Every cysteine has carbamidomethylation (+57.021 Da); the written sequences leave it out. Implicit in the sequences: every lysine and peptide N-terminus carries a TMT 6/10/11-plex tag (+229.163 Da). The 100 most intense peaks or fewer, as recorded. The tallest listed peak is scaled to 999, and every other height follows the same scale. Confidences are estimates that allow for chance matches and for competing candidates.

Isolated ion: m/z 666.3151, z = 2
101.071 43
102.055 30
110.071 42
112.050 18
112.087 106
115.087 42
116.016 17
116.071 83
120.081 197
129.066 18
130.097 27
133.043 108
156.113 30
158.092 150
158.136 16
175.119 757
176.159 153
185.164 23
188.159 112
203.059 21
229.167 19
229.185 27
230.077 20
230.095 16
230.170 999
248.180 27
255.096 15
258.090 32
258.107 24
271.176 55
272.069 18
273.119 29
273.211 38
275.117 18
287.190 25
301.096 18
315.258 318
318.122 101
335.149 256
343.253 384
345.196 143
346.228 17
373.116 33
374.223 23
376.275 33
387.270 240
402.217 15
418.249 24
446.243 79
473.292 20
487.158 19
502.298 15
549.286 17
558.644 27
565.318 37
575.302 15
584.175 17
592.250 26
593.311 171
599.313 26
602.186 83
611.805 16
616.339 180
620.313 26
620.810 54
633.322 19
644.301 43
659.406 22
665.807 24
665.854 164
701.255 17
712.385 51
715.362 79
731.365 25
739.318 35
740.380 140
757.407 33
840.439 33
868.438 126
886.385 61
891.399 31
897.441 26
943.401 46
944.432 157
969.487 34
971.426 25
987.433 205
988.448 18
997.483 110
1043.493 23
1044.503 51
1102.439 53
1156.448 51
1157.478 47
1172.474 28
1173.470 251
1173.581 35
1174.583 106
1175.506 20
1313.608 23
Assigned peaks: 175.119 is y(1) +R, 335.149 is y(2) +C, 592.250 is y(4) +QE, 739.318 is y(5) +F, 886.385 is y(6) +F, 987.433 is y(7) +T, 345.196 is b(1) +D, 446.243 is b(2) +T, 593.311 is b(3) +F, 740.380 is b(4) +F, 868.438 is b(5) +Q, 997.483 is b(6) +E, 158.092 is y(1)-NH3, 318.122 is y(2)-NH3, 575.302 is b(3)-H2O, 418.249 is a(2), 565.318 is a(3), 712.385 is a(4), 840.439 is a(5), 969.487 is a(6), 101.071 is imm(Q), 102.055 is imm(E), 112.087 is imm(R-NH3), 120.081 is imm(F), 133.043 is imm(C(cam)), 230.170 is tag ion
Suggested sequence: DTFFQECR - 0.99
Mods: only the fixed ones | Elemental formula: C55[13C]4H87N14[15N]O18S | Source protein: DH domain-containing protein (NEMVEDRAFT_v1g244901, A7SFH2) | Residues: 430-437 | Taxon: Nematostella vectensis | Measured neutral mass: 1330.616 Da

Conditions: Species sampled: Nematostella vectensis. Enzyme: trypsin. Run on Q Exactive.